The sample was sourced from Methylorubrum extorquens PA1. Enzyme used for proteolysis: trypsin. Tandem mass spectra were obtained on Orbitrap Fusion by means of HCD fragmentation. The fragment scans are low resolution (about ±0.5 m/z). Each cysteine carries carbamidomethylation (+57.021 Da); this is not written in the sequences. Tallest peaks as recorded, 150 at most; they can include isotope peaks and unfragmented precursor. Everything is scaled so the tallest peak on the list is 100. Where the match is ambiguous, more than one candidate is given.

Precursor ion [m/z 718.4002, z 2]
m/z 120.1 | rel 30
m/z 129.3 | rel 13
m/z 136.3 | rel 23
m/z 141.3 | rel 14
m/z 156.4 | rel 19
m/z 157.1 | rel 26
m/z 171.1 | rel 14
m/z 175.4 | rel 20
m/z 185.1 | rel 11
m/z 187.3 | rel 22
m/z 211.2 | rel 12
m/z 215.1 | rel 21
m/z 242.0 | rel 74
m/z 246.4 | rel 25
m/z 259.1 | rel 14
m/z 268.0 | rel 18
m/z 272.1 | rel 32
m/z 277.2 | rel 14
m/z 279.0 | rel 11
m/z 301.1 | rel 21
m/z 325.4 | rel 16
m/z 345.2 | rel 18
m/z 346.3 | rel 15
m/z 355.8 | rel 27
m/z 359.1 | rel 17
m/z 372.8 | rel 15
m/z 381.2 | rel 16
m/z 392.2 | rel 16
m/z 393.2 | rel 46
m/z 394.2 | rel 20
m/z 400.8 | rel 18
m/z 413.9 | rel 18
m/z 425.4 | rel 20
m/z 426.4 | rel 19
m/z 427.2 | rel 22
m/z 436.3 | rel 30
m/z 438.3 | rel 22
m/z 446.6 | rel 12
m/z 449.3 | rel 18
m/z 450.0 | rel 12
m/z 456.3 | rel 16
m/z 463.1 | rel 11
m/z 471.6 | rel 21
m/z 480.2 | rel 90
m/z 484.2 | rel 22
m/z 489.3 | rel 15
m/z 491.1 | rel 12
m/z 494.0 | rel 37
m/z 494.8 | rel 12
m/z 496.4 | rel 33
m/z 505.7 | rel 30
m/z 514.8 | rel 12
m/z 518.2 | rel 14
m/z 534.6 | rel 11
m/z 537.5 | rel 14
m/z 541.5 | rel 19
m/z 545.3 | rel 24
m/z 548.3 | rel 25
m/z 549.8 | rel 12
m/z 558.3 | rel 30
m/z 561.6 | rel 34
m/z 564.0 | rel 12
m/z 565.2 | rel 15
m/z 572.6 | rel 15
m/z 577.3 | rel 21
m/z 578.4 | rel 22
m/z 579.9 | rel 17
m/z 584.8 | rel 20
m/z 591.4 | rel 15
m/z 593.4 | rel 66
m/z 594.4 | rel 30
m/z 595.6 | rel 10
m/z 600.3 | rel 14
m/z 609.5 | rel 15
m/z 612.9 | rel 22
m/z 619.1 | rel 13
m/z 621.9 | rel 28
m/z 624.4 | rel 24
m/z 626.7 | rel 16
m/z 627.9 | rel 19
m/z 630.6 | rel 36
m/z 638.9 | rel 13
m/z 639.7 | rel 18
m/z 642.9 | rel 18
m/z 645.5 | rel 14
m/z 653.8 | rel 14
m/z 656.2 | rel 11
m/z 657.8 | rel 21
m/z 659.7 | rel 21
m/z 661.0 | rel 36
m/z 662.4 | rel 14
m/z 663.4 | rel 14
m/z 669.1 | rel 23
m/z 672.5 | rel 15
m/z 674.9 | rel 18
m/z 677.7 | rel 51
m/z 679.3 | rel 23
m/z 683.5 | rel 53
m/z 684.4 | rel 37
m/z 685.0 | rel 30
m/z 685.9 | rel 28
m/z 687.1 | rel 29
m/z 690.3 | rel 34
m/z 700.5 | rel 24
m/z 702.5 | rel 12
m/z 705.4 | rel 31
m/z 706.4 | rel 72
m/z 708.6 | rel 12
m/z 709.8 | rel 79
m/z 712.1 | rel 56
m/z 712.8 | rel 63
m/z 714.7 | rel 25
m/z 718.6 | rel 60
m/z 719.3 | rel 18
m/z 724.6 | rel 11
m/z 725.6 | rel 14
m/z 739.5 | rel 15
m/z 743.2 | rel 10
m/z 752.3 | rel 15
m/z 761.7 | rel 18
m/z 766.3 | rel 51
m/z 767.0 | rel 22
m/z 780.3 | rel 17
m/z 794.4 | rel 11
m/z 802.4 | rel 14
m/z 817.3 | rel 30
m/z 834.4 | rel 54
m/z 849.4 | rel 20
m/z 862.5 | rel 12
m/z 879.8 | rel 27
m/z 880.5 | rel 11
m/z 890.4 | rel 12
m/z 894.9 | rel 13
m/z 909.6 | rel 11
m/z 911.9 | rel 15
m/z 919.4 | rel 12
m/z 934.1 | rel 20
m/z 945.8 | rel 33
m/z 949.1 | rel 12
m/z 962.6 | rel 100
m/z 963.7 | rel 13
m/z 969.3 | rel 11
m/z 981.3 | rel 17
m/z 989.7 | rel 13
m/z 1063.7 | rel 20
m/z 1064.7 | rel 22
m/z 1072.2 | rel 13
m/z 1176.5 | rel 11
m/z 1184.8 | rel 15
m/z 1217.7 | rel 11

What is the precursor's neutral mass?
Neutral mass = 2 × (m/z − 1.00728) = 1434.786 Da.

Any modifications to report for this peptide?
Nope.

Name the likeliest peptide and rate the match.
ASTLTQQLLSFAR
Confidence: near certain, 99%
Also possible: none found

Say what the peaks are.
imm(F) at 120.1, y1-H2O+ at 157.1, b3-H2O+ at 242.0, a4+ at 345.2, y3+ at 393.2, b5-H2O+ at 456.3, y4+ at 480.2, y5+ at 593.4, y5+ 13C at 594.4, y6+ at 706.4, y7+ at 834.4, y8+ at 962.6, y8+ 13C at 963.7

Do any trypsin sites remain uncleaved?
No missed cleavages.